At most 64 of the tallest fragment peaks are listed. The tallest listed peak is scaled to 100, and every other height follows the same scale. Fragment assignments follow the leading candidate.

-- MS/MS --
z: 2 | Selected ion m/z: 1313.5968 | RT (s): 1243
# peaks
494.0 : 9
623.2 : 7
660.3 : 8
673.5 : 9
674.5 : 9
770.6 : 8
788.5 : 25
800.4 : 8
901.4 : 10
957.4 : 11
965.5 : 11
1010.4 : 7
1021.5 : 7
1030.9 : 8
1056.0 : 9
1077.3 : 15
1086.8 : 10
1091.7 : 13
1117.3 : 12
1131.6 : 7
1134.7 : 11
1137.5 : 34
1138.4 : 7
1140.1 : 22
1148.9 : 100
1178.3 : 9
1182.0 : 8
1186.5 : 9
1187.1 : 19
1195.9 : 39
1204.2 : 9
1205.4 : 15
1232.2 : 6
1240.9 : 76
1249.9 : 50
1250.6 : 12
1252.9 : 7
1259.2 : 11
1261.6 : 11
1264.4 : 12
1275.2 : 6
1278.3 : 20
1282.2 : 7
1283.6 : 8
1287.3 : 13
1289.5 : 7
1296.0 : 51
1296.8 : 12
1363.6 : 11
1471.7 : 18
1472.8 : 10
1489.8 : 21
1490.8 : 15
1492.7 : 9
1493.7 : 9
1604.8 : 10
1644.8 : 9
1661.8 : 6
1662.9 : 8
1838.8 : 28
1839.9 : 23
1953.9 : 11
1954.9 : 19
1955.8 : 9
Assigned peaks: 1148.9 b19^2 | 1240.9 b21^2 | 1195.9 y20^2 | 1137.5 b9 | 1838.8 b15 | 788.5 y7 | 1839.9 b15+i | 1489.8 y13 | 1471.7 y13-H2O | 1490.8 y13+i | 1250.6 b10 | 1264.4 y21^2 | 957.4 y9-NH3 | 1134.7 y10 | 1953.9 b16 | 1363.6 b11 | 965.5 b7 | 1472.8 y13-H2O+i | 1604.8 y14 | 673.5 y6 | 1644.8 y15-NH3 | 1492.7 b12 | 1493.7 b12+i | 800.4 a6 | 1131.6 y19^2 | 623.2 y11-H2O^2 | 1138.4 b9+i | 1661.8 y15
Assignment: VHKEC(pam)C(cam)HGDLLEC(cam)ADDRADLAK
Chance of being right: 70%
Measured neutral mass: 2625.179 Da

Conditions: This one is from Staphylococcus aureus. Sample details: genotype: srtA deletion; treatment: albumin bait; extract: albumin pull-down. Proteins were cut into peptides with trypsin. Instrument used: LTQ Orbitrap Elite. Fragmentation used: CID. Low-resolution MS/MS; allow 0.5 m/z on fragment masses.